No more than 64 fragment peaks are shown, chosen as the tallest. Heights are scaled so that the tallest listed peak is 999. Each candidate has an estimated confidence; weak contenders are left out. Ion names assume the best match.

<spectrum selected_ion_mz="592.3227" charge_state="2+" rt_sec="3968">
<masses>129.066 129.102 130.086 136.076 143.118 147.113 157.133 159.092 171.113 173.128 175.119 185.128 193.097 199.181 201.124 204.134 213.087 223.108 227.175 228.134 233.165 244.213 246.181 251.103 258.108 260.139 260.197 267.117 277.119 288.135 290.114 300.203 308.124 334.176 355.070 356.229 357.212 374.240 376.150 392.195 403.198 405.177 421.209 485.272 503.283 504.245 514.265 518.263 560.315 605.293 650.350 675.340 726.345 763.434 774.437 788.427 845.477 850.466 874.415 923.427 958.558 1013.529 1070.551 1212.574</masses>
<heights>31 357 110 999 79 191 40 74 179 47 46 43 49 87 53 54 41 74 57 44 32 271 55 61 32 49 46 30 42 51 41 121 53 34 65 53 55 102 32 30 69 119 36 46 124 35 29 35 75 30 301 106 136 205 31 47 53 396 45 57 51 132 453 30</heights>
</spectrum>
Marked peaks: 147.113 y1 +K, 246.181 y2 +V, 374.240 y3 +Q, 503.283 y4 +E, 650.350 y5 +F, 763.434 y6 +L, 850.466 y7 +S, 1013.529 y8 +Y, 1070.551 y9 +G, 171.113 b2 +IG, 334.176 b3 +Y, 421.209 b4 +S, 129.102 y1-H2O, 130.086 y1-NH3, 356.229 y3-H2O, 357.212 y3-NH3, 485.272 y4-H2O, 403.198 b4-H2O, 143.118 a2, 173.128 SL-CO internal, 201.124 SL internal, 223.108 YS-CO internal, 228.134 QV internal, 251.103 YS internal, 258.108 EQ internal, 277.119 FE internal, 290.114 GYS-H2O internal, 308.124 GYS internal, 405.177 FEQ internal, 504.245 FEQV internal, 518.263 LFEQ internal, 136.076 imm(Y)
Best candidate: IGYSLFEQVK (high, 99%)
Mods: none
Elemental formula: C56H86N12O16
Precursor mass error: +2.0 ppm
Bond coverage: 9 of 9
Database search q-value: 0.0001
Source protein: COP9 signalosome complex subunit 1, putative (EHI_182890, A0A8U0WPD1)
Residues: 70-79
Protein's organism: Entamoeba histolytica
Neutral mass: 1182.631 Da
Order taken from the database: none
Probably mixed in: SDDDKTIVIIDGLTNR, 3+, precursor 592.31. Ions: 175.119 y1, 560.315 y5, 675.340 y6, 788.427 y7, 874.415 b8

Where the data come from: Source species: Entamoeba histolytica HM-1:IMSS. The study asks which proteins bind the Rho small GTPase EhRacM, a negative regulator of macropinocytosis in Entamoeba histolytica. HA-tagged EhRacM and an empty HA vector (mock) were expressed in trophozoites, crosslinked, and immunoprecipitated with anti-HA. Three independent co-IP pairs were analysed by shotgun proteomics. Peptides were produced with trypsin as the protease. Mass spectrometer: Orbitrap Fusion Lumos.